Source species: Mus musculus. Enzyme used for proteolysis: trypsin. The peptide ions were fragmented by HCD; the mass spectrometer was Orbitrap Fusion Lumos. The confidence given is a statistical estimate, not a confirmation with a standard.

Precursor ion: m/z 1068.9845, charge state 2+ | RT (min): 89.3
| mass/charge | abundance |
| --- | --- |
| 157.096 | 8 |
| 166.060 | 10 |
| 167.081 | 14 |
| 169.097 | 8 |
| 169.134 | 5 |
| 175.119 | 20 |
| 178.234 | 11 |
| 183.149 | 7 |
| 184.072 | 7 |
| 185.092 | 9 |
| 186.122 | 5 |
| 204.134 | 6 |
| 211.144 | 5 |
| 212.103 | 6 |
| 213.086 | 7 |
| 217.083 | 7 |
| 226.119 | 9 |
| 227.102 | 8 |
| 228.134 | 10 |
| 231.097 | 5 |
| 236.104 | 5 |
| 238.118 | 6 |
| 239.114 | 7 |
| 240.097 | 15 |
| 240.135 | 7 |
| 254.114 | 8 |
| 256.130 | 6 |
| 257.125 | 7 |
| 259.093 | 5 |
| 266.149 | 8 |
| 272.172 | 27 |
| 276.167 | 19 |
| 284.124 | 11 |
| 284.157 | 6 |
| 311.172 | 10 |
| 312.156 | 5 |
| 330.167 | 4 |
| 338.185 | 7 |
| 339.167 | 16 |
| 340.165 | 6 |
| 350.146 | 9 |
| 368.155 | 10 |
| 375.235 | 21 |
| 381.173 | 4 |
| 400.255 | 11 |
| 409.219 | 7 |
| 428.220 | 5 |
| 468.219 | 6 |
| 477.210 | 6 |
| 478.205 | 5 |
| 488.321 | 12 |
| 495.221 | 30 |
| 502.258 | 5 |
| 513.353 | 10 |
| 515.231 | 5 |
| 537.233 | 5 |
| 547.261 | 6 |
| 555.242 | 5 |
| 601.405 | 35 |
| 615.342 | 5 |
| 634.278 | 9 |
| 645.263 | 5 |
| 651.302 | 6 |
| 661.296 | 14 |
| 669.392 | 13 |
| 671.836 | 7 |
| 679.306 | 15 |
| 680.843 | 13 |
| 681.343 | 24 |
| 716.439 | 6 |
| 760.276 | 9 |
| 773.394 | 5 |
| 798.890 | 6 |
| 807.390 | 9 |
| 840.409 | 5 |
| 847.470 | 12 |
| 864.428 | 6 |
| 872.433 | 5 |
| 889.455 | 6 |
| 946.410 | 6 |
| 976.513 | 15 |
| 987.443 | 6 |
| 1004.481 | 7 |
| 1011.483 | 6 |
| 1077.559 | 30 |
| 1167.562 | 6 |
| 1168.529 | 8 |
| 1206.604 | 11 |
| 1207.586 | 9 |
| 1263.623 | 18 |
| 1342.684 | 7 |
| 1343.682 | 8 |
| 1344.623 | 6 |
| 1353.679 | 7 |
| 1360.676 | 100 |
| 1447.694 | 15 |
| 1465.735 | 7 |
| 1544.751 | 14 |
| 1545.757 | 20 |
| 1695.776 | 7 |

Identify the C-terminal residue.
It is arginine (R).

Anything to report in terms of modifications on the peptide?
Modified: yes (cyclisation to pyroglutamate on the N-terminus and phosphorylation on S5).

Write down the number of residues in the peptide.
19 residues long.

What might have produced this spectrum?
{"[-17.0265]-QSLNS[+79.9663]PSPGETEMDLLVTR": "98%"}

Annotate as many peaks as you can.
int PS-CO: 157.096
int PS-H2O: 167.081
y1: 175.119
int PS: 185.092
int ET-H2O: 213.086
int LN: 228.134
int ET: 231.097
y2: 276.167
int PGE: 284.124
a3: 284.157
b3: 312.156
int PSPG: 339.167
y3: 375.235
y4: 488.321
b5-H3PO4: 495.221
y5: 601.405
y12-H2O^2: 671.836
b7-H3PO4: 679.306
y12^2: 680.843
y6: 716.439
y15-H3PO4^2: 807.390
y7: 847.470
y16-H3PO4^2: 864.428
y8: 976.513
y9: 1077.559
y10: 1206.604
y11: 1263.623
y12: 1360.676
y13: 1447.694
y14: 1544.751
y14 13C: 1545.757

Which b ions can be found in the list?
b3.